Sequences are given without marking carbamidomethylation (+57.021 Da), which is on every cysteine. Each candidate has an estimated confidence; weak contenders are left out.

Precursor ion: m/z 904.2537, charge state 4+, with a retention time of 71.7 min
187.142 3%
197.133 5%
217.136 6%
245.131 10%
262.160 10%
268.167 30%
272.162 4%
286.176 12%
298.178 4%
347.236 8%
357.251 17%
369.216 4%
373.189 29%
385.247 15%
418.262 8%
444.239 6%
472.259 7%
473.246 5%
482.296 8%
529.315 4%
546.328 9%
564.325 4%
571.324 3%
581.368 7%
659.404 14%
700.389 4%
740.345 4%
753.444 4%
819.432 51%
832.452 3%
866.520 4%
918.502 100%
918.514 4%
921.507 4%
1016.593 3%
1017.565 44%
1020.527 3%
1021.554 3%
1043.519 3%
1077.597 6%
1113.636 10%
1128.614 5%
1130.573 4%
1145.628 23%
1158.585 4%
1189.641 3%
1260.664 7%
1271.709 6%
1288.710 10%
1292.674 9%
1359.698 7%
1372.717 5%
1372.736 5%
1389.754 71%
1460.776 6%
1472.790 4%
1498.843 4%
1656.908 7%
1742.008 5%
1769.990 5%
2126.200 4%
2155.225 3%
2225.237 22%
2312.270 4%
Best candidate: LTAVPLSALVDEPVHIQVTGLAPFQVVCLQASLK
Reliability: probable, 90%
Chemical formula: C165H273N41O47S; Calculated monoisotopic mass: 3612.9953 Da; Error: -2.7 ppm; Share of listed intensity explained: 71%; Observed mass: 3612.986 Da
Ion assignments: 418.262 = y4, 546.328 = y5, 659.404 = y6, 819.432 = y7, 918.502 = y8, 1017.565 = y9, 1145.628 = y10, 1292.674 = y11, 1389.754 = y12, 1460.776 = y13, 286.176 = b3, 385.247 = b4, 482.296 = b5, 753.444 = b8, 866.520 = b9, 1077.597 = b21++, 2225.237 = b22, 1128.614 = y10-NH3, 564.325 = y10-H2O++, 1372.736 = y12-NH3, 268.167 = b3-H2O, 1288.710 = b13-H2O, 187.142 = a2, 373.189 = int VCL, 472.259 = int VVCL

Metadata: Peptides were generated by digestion with trypsin.